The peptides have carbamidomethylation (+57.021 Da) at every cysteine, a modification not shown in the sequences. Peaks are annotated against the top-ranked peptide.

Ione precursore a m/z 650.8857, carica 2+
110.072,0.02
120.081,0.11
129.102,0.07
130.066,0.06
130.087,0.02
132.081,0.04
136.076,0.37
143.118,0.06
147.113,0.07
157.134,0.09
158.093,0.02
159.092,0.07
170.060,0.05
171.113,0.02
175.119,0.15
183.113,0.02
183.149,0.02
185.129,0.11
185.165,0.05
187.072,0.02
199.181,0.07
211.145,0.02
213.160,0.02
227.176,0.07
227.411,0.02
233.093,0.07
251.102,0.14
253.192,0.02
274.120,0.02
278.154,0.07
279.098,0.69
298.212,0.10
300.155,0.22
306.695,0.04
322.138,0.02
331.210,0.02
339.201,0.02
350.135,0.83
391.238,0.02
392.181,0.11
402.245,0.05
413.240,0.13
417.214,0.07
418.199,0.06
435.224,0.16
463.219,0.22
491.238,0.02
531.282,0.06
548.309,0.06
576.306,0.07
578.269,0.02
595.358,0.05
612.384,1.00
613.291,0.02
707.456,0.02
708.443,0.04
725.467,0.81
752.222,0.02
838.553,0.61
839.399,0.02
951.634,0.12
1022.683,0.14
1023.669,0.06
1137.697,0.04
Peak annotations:
| m/z | ion |
|---|---|
| 175.119 | y1 |
| 331.210 | y3 |
| 402.245 | y4 |
| 612.384 | y6 |
| 306.695 | y6^2 |
| 725.467 | y7 |
| 838.553 | y8 |
| 951.634 | y9 |
| 1022.683 | y10 |
| 1137.697 | y11 |
| 279.098 | b2 |
| 350.135 | b3 |
| 463.219 | b4 |
| 576.306 | b5 |
| 158.093 | y1-NH3 |
| 595.358 | y6-NH3 |
| 708.443 | y7-NH3 |
| 251.102 | a2 |
| 322.138 | a3 |
| 435.224 | a4 |
| 548.309 | a5 |
| 157.134 | internal-AL-CO |
| 183.149 | internal-LP-CO |
| 185.129 | internal-AL |
| 187.072 | internal-DA |
| 199.181 | internal-LI-CO |
| 211.145 | internal-LP |
| 227.176 | internal-LI |
| 298.212 | internal-ALI |
| 300.155 | internal-DAL |
| 339.201 | internal-PIAG |
| 413.240 | internal-DALI |
| 136.076 | imm Y |
Rank 1: YDALILPIAGVR
Confidence in the match: confident, 99%
Modifications: none | Molecular formula: C61H101N15O16 | Theoretical neutral mass: 1299.7551 Da | Mass error: +1.4 ppm | Backbone bonds with an ion: 9 of 11 | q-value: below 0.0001 | Source protein: Lipid A biosynthesis acyltransferase (Pden_1273, A1B1I4) | Stretches of unproven order: P7-I8, G10-V11

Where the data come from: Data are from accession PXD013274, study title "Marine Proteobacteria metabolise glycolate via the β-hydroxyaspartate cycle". The analysed material came from Paracoccus denitrificans PD1222. Protein digestion was performed with trypsin. Recorded on Q Exactive.